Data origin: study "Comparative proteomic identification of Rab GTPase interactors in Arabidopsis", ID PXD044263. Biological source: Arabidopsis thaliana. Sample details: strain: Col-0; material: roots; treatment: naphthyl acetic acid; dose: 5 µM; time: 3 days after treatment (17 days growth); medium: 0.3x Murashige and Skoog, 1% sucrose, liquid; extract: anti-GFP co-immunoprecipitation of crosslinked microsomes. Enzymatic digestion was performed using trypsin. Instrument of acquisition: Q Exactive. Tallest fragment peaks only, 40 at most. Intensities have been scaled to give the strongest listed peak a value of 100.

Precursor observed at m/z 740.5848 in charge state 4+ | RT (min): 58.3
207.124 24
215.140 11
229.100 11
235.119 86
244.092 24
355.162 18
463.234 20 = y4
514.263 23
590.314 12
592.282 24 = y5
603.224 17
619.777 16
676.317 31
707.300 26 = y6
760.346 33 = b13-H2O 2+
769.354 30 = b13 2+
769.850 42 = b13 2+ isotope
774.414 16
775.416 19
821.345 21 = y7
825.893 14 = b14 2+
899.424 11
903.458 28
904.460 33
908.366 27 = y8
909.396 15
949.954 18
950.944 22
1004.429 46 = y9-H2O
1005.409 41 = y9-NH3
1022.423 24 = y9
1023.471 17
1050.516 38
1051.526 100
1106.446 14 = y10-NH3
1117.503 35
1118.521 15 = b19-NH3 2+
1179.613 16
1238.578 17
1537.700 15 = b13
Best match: EAVPHPDDRVEYELWTNSNDEC(cam)GVK 90%
Chemical formula: C126H187N35O46S
Monoisotopic mass: 2958.3090 Da
Precursor mass error: +0.4 ppm
Intensity explained: 37%
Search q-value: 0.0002
Measured neutral mass: 2958.310 Da